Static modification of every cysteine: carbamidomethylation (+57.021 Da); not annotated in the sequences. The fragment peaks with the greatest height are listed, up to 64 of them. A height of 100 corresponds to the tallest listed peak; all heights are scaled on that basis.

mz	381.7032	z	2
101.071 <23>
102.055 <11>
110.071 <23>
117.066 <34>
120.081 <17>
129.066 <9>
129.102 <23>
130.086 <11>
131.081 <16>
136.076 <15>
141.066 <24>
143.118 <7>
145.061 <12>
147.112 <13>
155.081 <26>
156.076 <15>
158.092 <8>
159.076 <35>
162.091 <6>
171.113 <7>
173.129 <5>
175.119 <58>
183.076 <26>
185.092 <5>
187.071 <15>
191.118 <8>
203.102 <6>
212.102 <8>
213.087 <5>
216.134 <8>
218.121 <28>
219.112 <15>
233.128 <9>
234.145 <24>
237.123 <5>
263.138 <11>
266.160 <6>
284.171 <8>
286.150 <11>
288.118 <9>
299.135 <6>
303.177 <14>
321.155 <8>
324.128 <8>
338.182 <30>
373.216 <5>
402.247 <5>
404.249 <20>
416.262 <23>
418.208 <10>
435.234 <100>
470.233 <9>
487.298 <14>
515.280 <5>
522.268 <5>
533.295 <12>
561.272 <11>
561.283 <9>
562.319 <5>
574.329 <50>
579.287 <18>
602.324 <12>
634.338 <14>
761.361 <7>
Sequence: GATEGLSK [probable, 90%]
Precursor mass error: -0.1 ppm
Matched intensity: 18%
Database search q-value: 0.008
Annotation:
101.071 <23> [a2]
102.055 <11> [immonium E]
110.071 <23> [unknown]
117.066 <34> [unknown]
120.081 <17> [unknown]
129.066 <9> [b2]
129.102 <23> [y1-H2O]
130.086 <11> [y1-NH3]
131.081 <16> [unknown]
136.076 <15> [unknown]
141.066 <24> [unknown]
143.118 <7> [unknown]
145.061 <12> [unknown]
147.112 <13> [y1]
155.081 <26> [unknown]
156.076 <15> [unknown]
158.092 <8> [unknown]
159.076 <35> [unknown]
162.091 <6> [unknown]
171.113 <7> [unknown]
173.129 <5> [unknown]
175.119 <58> [unknown]
183.076 <26> [unknown]
185.092 <5> [unknown]
187.071 <15> [unknown]
191.118 <8> [unknown]
203.102 <6> [unknown]
212.102 <8> [b3-H2O]
213.087 <5> [unknown]
216.134 <8> [y2-H2O]
218.121 <28> [unknown]
219.112 <15> [unknown]
233.128 <9> [unknown]
234.145 <24> [y2]
237.123 <5> [unknown]
263.138 <11> [unknown]
266.160 <6> [unknown]
284.171 <8> [unknown]
286.150 <11> [unknown]
288.118 <9> [unknown]
299.135 <6> [unknown]
303.177 <14> [unknown]
321.155 <8> [unknown]
324.128 <8> [unknown]
338.182 <30> [unknown]
373.216 <5> [unknown]
402.247 <5> [unknown]
404.249 <20> [y4]
416.262 <23> [unknown]
418.208 <10> [unknown]
435.234 <100> [unknown]
470.233 <9> [unknown]
487.298 <14> [unknown]
515.280 <5> [y5-H2O]
522.268 <5> [unknown]
533.295 <12> [y5]
561.272 <11> [unknown]
561.283 <9> [unknown]
562.319 <5> [unknown]
574.329 <50> [unknown]
579.287 <18> [unknown]
602.324 <12> [unknown]
634.338 <14> [y6]
761.361 <7> [unknown]

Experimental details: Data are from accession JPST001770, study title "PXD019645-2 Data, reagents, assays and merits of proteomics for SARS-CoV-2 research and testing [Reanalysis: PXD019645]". The sample was digested using trypsin. The data come from Orbitrap Fusion Lumos.